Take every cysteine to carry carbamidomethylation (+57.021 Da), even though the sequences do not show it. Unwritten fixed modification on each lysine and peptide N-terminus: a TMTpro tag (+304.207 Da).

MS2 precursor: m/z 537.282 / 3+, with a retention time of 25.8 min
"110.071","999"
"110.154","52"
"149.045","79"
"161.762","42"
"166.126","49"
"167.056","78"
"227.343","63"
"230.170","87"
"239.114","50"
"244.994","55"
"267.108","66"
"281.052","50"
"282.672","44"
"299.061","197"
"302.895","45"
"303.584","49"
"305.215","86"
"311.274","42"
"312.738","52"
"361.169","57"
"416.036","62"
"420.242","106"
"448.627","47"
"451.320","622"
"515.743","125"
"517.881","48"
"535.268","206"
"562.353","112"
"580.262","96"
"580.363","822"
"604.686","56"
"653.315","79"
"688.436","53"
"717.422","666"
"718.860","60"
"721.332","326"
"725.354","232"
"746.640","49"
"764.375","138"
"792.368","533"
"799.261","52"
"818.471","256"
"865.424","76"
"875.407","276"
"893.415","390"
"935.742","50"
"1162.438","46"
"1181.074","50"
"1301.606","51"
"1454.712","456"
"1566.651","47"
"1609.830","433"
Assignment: DDEGATHEK [near certain, 99%]
Calculated monoisotopic mass: 1608.8241 Da
Bond coverage: 7 of 8
Source protein: AP-3 complex subunit delta-1 (Ap3d1, F7F0K5)
Species: Rattus norvegicus
Ion assignments: y1 451.320, y2 580.363, y3 717.422, y4 818.471, b1 420.242, b2 535.268, b4 721.332, b5 792.368, b6 893.415, b7^2 515.743, b8^2 580.262, y2-H2O 562.353, b6-H2O 875.407, a5 764.375, a6 865.424, precursor 1609.830, int(TH) 239.114, int(HE) 267.108, immonium H 110.071, tag ion 305.215

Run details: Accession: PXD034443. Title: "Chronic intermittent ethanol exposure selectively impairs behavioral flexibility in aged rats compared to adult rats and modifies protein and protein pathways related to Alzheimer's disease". The material is from Rattus norvegicus. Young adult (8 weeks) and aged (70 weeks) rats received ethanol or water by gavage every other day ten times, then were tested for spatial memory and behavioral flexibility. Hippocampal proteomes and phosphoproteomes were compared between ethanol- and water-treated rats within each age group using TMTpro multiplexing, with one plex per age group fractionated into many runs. Recorded for this sample: material: hippocampus; time: young adult (8 weeks old at start); tmt mix: ethanol gavage and water gavage rats; fraction: 6. The sample was digested using trypsin. Recorded on Q Exactive HF.